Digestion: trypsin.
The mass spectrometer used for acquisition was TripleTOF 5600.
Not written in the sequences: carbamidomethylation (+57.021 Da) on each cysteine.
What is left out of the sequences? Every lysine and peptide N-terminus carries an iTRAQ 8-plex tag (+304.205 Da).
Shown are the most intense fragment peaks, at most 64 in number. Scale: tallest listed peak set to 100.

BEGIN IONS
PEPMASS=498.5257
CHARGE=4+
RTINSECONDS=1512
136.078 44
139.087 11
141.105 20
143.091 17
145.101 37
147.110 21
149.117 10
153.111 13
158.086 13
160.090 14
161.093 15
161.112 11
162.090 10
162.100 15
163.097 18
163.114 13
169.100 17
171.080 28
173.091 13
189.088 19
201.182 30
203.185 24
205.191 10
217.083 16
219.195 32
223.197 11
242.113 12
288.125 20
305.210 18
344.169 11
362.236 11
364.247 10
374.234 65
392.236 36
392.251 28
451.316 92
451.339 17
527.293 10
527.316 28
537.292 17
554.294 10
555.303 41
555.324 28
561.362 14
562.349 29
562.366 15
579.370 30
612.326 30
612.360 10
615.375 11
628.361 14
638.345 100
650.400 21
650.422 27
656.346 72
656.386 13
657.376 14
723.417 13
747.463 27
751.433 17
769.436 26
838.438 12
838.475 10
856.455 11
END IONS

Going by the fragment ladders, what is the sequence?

The precursor ion at m/z 498.5257 carries charge 4+, so its neutral mass is 1990.074 Da.

y fragments, read from the C-terminus, starting with one water and one proton (19.018):
y1 451.316: +432.298 = K(+304.21)
y2 579.370: +128.054 = Q
y3 650.422: +71.052 = A
y4 747.463: +97.041 = P
Step from the final y ion to the whole peptide (MH+): 1243.62 = an unassigned stretch

b ions in order from the N-terminus, measured from a proton (1.007):
b1 392.251: +391.244 = S with the terminal +304.21
b2 555.303: +163.052 = Y
b3 656.346: +101.043 = T
b4 769.436: +113.090 = L/I
b5 856.455: +87.019 = S

Across the two ladders, b 856.455 to the complement of y 747.463: 388.17 = an unassigned stretch

Partial sequence: SYTLS{388.17}PAQK. Read L as L or I.

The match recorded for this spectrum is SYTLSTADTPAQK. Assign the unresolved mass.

TADT weighs 388.159, for the gap of 388.17.
Peptide mass: 1990.083 Da (calculated).

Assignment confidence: near certain, 99%
What each peak is: {"y1 +K": 451.316, "y2 +Q": 579.370, "y3 +A": 650.422, "y4 +P": 747.463, "y4^2": 374.234, "b1 +S": 392.251, "b2 +Y": 555.303, "b3 +T": 656.346, "b4 +L": 769.436, "b5 +S": 856.455, "y2-H2O": 561.362, "y2-NH3": 562.349, "b2-H2O": 537.292, "b3-H2O": 638.345, "b4-H2O": 751.433, "b5-H2O": 838.475, "a1": 364.247, "a2": 527.316, "a3": 628.361, "internal-TA": 173.091, "internal-DT": 217.083, "Imm-Y": 136.078, "cleaved tag": 305.210}